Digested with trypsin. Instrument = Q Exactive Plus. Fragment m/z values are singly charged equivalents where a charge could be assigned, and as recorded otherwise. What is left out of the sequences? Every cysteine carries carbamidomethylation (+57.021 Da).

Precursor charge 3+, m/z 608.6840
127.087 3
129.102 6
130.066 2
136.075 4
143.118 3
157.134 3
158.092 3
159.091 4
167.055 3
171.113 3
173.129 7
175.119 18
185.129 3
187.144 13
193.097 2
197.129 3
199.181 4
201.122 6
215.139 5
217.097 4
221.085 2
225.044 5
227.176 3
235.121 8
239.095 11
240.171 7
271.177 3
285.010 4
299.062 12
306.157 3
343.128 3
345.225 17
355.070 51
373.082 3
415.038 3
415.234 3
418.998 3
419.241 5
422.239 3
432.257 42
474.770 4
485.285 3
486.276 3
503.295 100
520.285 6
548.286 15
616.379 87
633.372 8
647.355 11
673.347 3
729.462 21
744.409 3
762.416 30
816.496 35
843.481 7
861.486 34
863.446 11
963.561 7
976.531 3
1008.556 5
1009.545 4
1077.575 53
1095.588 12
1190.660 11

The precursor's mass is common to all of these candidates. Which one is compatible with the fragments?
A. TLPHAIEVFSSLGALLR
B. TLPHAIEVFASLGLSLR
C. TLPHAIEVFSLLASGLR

TLPHAIEVFSLLASGLR, listed as C.

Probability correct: 99%
Ion assignments: 503.295: y5; 616.379: y6; 1077.575: b10-H2O; 432.257: y4; 816.496: y8; 861.486: b8; 762.416: b7; 729.462: y7; 175.119: y1; 345.225: y3; 548.286: int PHAIE; 187.144: a2; 1095.588: b10; 647.355: int PHAIEV; 1190.660: b11-H2O; 235.121: int PH; 633.372: b6; 963.561: y9; 173.129: int SL-CO; 843.481: b8-H2O; 201.122: int SL; 520.285: b5; 419.241: int LPHA; 215.139: b2; 1008.556: b9; 199.181: int LL-CO; 1009.545: b9 13C; 157.134: int AI-CO; 485.285: y5-H2O; 185.129: int AI; 306.157: int PHA; 158.092: y1-NH3; 227.176: int LL; 143.118: int GL-CO; 197.129: b2-H2O; 415.234: y4-NH3; 171.113: int GL; 744.409: b7-H2O; 422.239: b8-H2O++; 271.177: y2-NH3